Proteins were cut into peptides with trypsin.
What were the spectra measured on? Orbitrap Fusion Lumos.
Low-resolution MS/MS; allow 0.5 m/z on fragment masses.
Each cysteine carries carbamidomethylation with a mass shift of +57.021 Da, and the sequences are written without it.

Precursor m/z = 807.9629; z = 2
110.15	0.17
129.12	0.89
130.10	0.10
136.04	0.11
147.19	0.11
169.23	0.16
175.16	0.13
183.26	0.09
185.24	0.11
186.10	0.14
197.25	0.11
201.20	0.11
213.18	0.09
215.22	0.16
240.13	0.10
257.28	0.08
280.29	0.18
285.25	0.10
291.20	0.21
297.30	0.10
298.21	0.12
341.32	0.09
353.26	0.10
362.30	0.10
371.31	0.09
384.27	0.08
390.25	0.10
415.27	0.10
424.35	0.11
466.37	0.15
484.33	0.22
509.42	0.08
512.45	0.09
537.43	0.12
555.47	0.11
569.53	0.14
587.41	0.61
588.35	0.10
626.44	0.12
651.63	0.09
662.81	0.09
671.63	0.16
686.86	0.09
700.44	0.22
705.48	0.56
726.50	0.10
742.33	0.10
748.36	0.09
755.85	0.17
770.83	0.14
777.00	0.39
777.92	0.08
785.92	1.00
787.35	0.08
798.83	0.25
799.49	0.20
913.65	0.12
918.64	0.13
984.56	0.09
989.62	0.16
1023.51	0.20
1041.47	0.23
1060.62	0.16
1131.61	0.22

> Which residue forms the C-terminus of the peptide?
The residue is lysine (K).

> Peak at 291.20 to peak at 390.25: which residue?
Peak-to-peak difference 99.05; matches valine (V), residue mass 99.07.

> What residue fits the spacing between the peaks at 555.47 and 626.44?
It works out to 70.97, which fits alanine (A) (residue mass 71.04).

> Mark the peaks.
y1+ +K at 147.19 | y3+ +SG at 291.20 | y4+ +V at 390.25 | y7+ +PAF at 705.48 | y9+ +NV at 918.64 | y10+ +A at 989.62 | y11+ +A at 1060.62 | y12+ +A at 1131.61 | b3+ +EIK at 371.31 | b4+ +I at 484.33 | b5+ +A at 555.47 | b6+ +A at 626.44 | y1-H2O+ at 129.12 | b3-H2O+ at 353.26 | b4-H2O+ at 466.37 | a2+ at 215.22 | y5+ or b5-H2O+ at 537.43

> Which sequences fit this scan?
#1 EIKIAAANVPAFVSGK (prob. 99%)

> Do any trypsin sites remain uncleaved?
The chain stayed uncut after K3, which makes 1.

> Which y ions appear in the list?
y1, y3, y4, y7, y9, y10, y11 and y12.

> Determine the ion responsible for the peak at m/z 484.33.
The signal at m/z 484.33 is annotated b4+: the first 4 residues (EIKI), charge 1+.